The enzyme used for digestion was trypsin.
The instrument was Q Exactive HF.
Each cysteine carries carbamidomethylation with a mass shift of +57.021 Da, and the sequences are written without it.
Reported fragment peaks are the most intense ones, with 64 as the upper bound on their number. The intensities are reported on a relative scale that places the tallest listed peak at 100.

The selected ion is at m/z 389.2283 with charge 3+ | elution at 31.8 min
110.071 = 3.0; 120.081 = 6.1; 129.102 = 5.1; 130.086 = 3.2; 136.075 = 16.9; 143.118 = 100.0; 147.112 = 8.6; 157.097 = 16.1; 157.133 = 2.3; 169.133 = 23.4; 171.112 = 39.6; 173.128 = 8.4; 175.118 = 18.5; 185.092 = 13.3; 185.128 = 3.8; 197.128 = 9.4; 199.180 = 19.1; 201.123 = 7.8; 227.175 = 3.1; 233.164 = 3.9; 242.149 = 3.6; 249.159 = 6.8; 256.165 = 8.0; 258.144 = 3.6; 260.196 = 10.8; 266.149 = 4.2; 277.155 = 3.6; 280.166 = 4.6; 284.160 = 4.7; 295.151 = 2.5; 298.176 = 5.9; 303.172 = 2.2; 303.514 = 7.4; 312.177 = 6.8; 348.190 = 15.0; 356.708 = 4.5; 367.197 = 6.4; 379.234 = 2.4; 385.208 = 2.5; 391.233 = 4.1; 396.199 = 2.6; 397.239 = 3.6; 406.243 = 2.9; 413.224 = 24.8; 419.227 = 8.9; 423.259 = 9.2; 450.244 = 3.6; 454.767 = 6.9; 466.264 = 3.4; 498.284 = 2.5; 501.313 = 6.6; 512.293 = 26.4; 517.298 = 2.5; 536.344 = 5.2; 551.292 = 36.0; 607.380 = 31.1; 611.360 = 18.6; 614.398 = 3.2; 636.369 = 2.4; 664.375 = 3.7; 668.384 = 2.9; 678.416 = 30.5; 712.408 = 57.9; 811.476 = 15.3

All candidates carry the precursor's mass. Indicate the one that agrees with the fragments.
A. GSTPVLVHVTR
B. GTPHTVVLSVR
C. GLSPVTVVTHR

C, sequence GLSPVTVVTHR. Matches (b and y ions) = 3 for A, 1 for B and 13 for C.

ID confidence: 0.99
Marked peaks:
- a2, 143.118
- y6, 712.408
- b2, 171.112
- y4, 512.293
- y3, 413.224
- int PV-CO, 169.133
- y5, 611.360
- y1, 175.118
- int SP-CO, 157.097
- y7, 811.476
- y6-NH3 2+, 348.190
- int SP, 185.092
- int PV, 197.128
- int LS-CO, 173.128
- int LS, 201.123
- y8 3+, 303.514
- y8 2+, 454.767
- y2, 312.177
- int LSP, 298.176
- int SPV, 284.160
- int LSP-H2O, 280.166
- y6 2+, 356.708
- int SPV-H2O, 266.149
- y7-H2O 2+, 397.239
- b3, 258.144
- H immonium, 110.071
- y7 2+, 406.243
- y3-NH3, 396.199
- int SPVT, 385.208
- y9 2+, 498.284
- y2-NH3, 295.151
- b7-H2O, 636.369